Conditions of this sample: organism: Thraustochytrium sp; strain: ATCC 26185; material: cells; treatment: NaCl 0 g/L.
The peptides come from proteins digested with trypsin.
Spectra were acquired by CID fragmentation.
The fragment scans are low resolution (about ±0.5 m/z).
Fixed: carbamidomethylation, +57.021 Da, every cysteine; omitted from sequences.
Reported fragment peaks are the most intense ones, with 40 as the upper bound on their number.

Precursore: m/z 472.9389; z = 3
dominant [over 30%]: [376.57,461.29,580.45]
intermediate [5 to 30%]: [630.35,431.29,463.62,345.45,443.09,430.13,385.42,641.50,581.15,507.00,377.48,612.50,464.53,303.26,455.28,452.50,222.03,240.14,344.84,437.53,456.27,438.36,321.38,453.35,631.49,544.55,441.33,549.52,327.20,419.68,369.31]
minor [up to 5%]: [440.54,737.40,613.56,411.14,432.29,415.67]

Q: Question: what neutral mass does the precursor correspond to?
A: Neutral mass: 1415.795 Da; formula: (m/z − 1.00728) × 3.

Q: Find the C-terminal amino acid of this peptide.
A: Arginine, R.

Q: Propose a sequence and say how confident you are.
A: EKFQDKPLKGAR - 99%

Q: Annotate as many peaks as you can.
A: 580.45 (y10++) | 630.35 (b5-H2O) | 431.29 (y4) | 443.09 (y8++) | 430.13 (y11+++) | 385.42 (y7++) | 641.50 (y6) | 507.00 (y9++) | 303.26 (y3) | 240.14 (b2-H2O) | 437.53 (b7++) | 321.38 (y6++) | 631.49 (b5-H2O isotope) | 544.55 (y5) | 432.29 (y4 isotope)

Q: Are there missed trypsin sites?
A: No cut occurred after K2 and K9, so the count is 2.

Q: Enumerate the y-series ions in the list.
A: y3, y4, y5, y6, y7, y8, y9, y10 and y11.